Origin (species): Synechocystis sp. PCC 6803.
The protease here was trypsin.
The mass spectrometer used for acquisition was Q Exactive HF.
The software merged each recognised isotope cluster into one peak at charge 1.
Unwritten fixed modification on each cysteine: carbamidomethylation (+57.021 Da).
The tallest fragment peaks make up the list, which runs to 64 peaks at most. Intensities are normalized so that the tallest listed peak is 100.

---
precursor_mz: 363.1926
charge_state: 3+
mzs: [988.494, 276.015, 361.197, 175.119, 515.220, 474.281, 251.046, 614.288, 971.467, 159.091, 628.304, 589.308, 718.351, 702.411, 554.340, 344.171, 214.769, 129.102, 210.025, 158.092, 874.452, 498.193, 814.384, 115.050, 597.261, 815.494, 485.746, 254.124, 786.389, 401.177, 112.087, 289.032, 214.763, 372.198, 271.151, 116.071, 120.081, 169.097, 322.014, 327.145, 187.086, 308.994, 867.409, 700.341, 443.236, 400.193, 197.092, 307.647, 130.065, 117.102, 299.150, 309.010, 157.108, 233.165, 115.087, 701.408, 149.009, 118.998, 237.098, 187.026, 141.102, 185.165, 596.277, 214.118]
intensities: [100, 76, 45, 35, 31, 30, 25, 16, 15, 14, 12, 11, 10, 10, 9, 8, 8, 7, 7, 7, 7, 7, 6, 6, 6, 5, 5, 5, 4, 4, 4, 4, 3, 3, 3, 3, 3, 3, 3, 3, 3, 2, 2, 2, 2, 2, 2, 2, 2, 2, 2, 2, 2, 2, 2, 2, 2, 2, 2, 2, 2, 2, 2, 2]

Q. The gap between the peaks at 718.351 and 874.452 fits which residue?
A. A residue mass of 156.101, that of arginine (R), matches the observed gap of 156.101.

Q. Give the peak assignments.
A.
immonium R-NH3 112.09
y1-H2O 157.11
y1-NH3 158.09
immonium W 159.09
y1 175.12
b2-NH3 197.09
b2 214.12
internal NR 271.15
b5(2+) 307.65
y2-NH3 344.17
y2 361.20
internal NRE 400.19
internal RED 401.18
y3 474.28
y7-H2O(2+) 485.75
internal NRED 515.22
y4 589.31
b5-H2O 596.28
b5-NH3 597.26
b5 614.29
y5-H2O 700.34
y5 718.35
y6 874.45
y7-NH3 971.47
y7 988.49

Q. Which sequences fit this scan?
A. VNREDLWR
Chance of being right: 99%

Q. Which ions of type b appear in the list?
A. b2 and b5.

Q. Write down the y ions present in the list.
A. y1, y2, y3, y4, y5, y6 and y7.